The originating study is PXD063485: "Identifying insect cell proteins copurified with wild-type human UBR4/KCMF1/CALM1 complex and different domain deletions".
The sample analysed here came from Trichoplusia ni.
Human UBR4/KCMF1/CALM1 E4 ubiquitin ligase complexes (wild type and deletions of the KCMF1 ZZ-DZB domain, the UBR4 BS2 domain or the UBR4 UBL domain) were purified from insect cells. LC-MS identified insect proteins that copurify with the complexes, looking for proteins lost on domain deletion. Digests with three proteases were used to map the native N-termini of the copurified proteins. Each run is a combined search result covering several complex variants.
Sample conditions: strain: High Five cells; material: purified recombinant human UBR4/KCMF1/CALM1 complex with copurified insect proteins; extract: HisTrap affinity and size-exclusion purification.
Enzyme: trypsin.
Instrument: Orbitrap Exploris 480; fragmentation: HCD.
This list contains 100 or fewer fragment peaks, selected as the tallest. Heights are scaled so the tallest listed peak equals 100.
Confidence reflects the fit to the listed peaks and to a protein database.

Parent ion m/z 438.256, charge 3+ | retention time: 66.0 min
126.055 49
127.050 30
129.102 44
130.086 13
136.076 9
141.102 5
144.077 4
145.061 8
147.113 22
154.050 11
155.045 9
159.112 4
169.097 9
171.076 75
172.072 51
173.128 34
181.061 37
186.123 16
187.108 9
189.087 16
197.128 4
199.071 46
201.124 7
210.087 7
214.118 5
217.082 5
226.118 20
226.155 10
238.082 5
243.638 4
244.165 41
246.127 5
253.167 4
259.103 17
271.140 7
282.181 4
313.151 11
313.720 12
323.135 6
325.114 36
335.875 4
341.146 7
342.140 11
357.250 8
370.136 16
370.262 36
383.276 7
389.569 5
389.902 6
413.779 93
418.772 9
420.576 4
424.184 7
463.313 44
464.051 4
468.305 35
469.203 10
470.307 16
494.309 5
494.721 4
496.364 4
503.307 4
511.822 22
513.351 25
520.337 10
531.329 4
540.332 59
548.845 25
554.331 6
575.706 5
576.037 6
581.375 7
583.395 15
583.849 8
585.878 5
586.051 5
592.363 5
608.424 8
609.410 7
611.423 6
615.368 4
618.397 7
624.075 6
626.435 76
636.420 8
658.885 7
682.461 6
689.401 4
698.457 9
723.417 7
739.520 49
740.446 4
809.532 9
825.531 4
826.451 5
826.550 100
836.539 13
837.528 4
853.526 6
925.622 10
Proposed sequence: ESGNVSLLRLPK (99%)
Chemical formula: C57H101N17O18
Theoretical neutral mass: 1311.7510 Da
Matched intensity: 65%
Backbone bonds with an ion: 11 of 11
Protein: E3 SUMO-protein ligase RanBP2-like (LOC113492734, A0A7E5VD10)
Organism: Trichoplusia ni
Order not shown by the fragments: none
Peak labels: 127.050 int. SG-H2O; 129.102 y1-H2O; 130.086 y1-NH3; 144.077 int. GN-CO; 145.061 int. SG; 147.113 y1; 159.112 int. VS-CO; 169.097 int. VS-H2O; 172.072 int. GN; 173.128 int. SL-CO; 186.123 int. NV-CO; 187.108 int. VS; 189.087 a2; 199.071 b2-H2O; 201.124 int. SL; 214.118 int. NV; 217.082 b2; 226.155 y2-H2O; 244.165 y2; 259.103 int. SGN; 271.140 int. GNV; 313.720 y5++; 357.250 y3; 370.136 b4-H2O; 370.262 y6++; 383.276 int. LLR; 413.779 y7++; 463.313 y8++; 469.203 b5-H2O; 470.307 int. SLLR; 496.364 int. LLRL; 511.822 y9-NH3++; 513.351 y4; 520.337 y9++; 540.332 y10-NH3++; 548.845 y10++; 583.849 y11-NH3++; 592.363 y11++; 609.410 y5-NH3; 626.435 y5; 739.520 y6; 809.532 y7-NH3; 826.550 y7; 925.622 y8